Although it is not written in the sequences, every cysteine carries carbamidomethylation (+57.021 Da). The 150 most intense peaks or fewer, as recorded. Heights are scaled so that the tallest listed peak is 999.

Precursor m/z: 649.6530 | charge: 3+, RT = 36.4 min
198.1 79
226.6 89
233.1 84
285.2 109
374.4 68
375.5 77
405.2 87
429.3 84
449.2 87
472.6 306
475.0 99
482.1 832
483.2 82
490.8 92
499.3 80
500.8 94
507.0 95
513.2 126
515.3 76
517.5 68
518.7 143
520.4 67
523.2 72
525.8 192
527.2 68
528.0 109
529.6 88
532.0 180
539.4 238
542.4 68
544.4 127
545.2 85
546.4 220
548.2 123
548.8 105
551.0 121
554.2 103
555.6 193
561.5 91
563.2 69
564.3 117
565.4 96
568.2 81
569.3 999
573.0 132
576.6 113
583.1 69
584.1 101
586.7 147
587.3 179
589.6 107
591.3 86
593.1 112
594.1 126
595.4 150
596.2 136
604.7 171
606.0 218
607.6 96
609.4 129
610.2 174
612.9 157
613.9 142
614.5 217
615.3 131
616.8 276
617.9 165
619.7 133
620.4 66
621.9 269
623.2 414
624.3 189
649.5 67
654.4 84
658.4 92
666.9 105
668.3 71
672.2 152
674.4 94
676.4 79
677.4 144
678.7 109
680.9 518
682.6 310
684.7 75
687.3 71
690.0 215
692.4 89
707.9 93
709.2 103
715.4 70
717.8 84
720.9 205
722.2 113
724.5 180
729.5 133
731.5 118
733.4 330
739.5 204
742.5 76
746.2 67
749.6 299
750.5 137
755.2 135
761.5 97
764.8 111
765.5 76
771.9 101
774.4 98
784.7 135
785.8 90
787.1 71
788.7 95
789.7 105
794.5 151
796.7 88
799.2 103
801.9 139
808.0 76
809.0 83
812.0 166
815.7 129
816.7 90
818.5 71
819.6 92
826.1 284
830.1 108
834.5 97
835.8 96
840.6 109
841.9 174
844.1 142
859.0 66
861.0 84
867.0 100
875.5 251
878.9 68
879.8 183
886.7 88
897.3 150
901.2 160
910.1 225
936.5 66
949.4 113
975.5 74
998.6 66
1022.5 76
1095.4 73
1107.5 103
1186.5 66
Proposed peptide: KVEDTTCDTGTGISPLPR
Probability correct: 99%
Runners-up: none
PTMs: only the fixed ones; Molecular formula: C80H135N23O31S; Monoisotopic mass: 1945.9415 Da; Cleavages seen: 11 of 17; Observed mass: 1945.937 Da; Residues whose order the peaks leave open: V2-D4, P15-R18
Assignments:
482.1: y4
569.3: y5
682.6: y6
739.5: y7
840.6: y8
998.6: y10
910.1: y17²⁺
472.6: b4
674.4: b6
834.5: b7
949.4: b8
525.8: b9²⁺
1107.5: b10
690.0: b13²⁺
733.4: b14²⁺
680.9: b13-H2O²⁺
483.2: y4 13C

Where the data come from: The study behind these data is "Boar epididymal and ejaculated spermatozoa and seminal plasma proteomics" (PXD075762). Source species: Sus scrofa domesticus. Recorded for this sample: strain: Pietrain; material: ejaculated spermatozoa; health: mature fertile; fraction: gel band 3; extract: SDS extraction, SDS-PAGE in-gel tryptic digest. Proteins were proteolysed with trypsin. Spectra were recorded on LTQ Orbitrap Velos using CID fragmentation. The fragment scans are low resolution (about ±0.5 m/z).